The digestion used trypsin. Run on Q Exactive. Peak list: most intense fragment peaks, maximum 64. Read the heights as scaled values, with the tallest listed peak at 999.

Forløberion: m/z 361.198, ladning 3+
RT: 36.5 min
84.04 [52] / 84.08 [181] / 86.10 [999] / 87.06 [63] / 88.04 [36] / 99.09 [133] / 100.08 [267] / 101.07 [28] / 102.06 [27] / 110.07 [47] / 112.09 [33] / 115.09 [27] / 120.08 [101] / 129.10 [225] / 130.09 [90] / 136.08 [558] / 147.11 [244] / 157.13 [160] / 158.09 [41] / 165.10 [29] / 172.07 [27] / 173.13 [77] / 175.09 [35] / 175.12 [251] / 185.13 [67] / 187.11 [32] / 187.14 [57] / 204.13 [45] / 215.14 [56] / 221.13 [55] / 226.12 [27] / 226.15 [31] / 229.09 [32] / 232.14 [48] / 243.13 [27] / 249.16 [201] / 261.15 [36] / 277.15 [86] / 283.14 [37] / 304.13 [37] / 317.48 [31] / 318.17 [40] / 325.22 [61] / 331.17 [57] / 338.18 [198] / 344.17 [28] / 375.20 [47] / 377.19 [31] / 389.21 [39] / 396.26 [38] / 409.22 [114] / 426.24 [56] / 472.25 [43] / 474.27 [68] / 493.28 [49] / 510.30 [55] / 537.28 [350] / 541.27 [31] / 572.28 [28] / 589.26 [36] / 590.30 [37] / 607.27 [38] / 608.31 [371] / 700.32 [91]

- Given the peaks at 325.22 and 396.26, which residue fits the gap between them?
  Spacing 71.04 -> alanine (A), residue mass 71.04.

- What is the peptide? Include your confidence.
  KPVANYAYR, probability 99%

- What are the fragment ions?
  84.08	immonium K-NH3
87.06	immonium N
112.09	immonium R-NH3
136.08	immonium Y
158.09	y1-NH3+
175.12	y1+
226.15	b2+
325.22	b3+
338.18	y2+
396.26	b4+
409.22	y3+
493.28	b5-NH3+
510.30	b5+
572.28	y4+

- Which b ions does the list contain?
  b2, b3, b4 and b5.